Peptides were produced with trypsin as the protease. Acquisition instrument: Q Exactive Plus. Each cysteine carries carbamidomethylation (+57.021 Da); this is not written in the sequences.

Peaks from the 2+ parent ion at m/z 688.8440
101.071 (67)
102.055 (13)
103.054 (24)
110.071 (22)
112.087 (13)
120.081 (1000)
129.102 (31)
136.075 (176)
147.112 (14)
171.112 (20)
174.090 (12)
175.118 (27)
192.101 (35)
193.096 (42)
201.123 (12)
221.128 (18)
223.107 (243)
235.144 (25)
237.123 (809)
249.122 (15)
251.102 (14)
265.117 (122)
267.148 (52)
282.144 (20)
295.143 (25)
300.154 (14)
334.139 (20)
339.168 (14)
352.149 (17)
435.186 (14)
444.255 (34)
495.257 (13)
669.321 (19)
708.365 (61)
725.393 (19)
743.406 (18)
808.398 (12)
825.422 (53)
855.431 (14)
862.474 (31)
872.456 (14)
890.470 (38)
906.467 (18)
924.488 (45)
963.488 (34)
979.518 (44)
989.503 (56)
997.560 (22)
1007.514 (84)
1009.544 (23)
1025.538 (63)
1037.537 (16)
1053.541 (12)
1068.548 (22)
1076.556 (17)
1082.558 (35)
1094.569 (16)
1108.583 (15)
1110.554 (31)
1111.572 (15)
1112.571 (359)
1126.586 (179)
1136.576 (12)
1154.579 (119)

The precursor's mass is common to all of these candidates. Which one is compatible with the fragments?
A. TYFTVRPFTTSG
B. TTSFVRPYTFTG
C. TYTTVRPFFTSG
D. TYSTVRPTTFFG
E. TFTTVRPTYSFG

Best fit: D
Matched fragment ions of the b and y series: 2 for A, 1 for B, 2 for C, 12 for D and 3 for E.

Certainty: 0.99
Annotated peaks:
223.107: y2
669.321: y6
825.422: y7
924.488: y8
1025.538: y9
1112.571: y10
265.117: b2
352.149: b3
708.365: b6
906.467: b8
1007.514: b9
1154.579: b10
808.398: y7-NH3
1094.569: y10-H2O
334.139: b3-H2O
435.186: b4-H2O
989.503: b9-H2O
495.257: b9-H2O^2+
1136.576: b10-H2O
237.123: a2
979.518: a9
1126.586: a10
201.123: internal TV
221.128: internal TF-CO
249.122: internal TF
251.102: internal YS
267.148: internal FF-CO
282.144: internal PTT-H2O
295.143: internal FF
300.154: internal PTT
444.255: internal STVR
112.087: Imm-R-NH3
120.081: Imm-F
136.075: Imm-Y